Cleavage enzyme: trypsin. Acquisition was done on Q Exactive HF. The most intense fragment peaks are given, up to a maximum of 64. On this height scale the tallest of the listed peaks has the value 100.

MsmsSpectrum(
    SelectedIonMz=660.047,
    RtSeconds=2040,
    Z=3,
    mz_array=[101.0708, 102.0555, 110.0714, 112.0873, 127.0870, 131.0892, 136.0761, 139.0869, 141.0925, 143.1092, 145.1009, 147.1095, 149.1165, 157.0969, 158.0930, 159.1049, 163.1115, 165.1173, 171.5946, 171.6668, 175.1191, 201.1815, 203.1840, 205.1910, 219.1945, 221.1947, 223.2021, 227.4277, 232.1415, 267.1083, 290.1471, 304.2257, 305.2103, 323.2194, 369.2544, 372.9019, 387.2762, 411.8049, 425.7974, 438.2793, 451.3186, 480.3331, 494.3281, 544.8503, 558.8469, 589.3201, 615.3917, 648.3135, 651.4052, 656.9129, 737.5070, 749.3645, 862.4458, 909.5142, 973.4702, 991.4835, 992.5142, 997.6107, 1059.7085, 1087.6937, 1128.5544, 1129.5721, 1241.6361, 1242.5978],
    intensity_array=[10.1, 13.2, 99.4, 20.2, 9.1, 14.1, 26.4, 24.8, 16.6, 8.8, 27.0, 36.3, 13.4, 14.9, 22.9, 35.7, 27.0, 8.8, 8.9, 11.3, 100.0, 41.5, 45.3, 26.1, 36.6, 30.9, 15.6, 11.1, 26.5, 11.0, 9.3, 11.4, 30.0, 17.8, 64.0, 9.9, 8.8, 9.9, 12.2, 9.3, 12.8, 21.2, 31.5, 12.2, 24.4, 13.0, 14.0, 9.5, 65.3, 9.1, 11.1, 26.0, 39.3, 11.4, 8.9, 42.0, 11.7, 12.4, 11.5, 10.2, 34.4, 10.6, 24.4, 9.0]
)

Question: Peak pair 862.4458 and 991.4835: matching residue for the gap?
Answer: A gap of 129.0377 fits glutamate (E), residue mass 129.0426.

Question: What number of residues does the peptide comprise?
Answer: Length: 11 residues.

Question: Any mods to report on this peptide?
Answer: Yes. To report: an iTRAQ 8-plex tag on the N-terminus and an iTRAQ 8-plex tag on K1.

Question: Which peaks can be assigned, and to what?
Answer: y1 at 175.1191, y2 at 290.1471, y5 at 648.3135, y6 at 749.3645, y7 at 862.4458, y8 at 991.4835, y9 at 1128.5544, y10 at 1241.6361, b1 at 737.5070, b1++ at 369.2544, b2++ at 425.7974, b3++ at 494.3281, b4++ at 558.8469, b5++ at 615.3917, y1-NH3 at 158.0930, y8-H2O at 973.4702, b6-H2O++ at 656.9129, int HE at 267.1083, Imm-Q at 101.0708, Imm-E at 102.0555, Imm-H at 110.0714, Imm-R-NH3 at 112.0873, tag ion at 305.2103

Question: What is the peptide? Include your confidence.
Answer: [iTRAQ8plex]-K[iTRAQ8plex]LHELTVMQDR
Certainty: firm, 99%